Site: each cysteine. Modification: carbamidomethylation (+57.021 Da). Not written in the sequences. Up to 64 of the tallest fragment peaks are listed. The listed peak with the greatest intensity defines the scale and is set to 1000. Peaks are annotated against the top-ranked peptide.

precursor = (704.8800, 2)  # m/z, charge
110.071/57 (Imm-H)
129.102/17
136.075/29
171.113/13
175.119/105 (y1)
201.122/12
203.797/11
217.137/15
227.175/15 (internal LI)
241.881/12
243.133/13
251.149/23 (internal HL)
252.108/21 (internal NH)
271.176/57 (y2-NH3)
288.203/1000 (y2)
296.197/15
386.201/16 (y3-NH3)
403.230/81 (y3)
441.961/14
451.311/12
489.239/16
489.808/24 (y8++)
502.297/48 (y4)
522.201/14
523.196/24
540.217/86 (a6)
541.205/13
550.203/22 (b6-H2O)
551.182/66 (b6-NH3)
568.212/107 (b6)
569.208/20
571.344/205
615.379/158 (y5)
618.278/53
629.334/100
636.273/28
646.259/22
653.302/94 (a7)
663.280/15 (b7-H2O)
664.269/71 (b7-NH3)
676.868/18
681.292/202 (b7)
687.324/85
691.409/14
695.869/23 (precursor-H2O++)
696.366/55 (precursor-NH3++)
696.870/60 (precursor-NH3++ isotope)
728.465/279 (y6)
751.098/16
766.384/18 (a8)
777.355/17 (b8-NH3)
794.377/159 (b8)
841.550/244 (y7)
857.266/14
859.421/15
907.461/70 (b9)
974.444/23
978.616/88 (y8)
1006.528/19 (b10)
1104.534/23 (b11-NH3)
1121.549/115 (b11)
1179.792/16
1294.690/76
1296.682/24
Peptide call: GGSDNHLILVDLR
Match probability: 0.99
Modifications: none; Precursor mass error: -1.1 ppm; Explained intensity: 78%; Backbone bonds with an ion: 8 of 12; Protein's organism: Homo sapiens; Observed mass: 1407.745 Da; Residues whose order the peaks leave open: G1-N5

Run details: Taxon: Homo sapiens. The experiment used HCD for fragmentation.